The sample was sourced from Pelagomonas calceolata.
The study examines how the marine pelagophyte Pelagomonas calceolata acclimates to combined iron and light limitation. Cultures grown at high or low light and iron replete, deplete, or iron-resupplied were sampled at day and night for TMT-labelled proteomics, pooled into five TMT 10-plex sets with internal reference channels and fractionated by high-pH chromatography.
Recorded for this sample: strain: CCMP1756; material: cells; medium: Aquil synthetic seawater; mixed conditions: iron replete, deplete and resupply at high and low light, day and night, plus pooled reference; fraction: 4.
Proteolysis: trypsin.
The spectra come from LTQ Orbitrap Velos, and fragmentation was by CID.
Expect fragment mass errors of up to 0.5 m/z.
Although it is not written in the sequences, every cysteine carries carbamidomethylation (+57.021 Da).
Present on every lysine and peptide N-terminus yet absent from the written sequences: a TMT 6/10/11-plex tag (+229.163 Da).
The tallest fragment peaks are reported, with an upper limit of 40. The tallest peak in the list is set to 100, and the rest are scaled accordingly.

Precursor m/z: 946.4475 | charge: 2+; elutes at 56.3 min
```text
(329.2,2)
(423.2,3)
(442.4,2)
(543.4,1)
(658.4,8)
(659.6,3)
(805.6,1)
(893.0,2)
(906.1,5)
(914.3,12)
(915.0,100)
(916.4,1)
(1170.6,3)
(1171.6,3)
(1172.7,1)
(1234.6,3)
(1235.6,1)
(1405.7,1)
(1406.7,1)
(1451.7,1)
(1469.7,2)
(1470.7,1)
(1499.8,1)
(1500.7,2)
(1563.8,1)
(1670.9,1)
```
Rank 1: VITDFM[+15.9949]CQGGDFTR
Confidence: 90%
Elemental formula: C78[13C]4H127N20[15N]O26S2 | Matched intensity: 17% | Observed mass: 1890.880 Da | Order not fixed by the main ion series: F5-D11, F12-R14
Explained peaks: 329.2 (b1), 423.2 (y3), 442.4 (b2), 543.4 (b3), 658.4 (b4), 659.6 (b4 13C), 1234.6 (y10), 1235.6 (y10 13C), 1451.7 (b11-H2O), 1469.7 (b11), 1470.7 (b11 13C)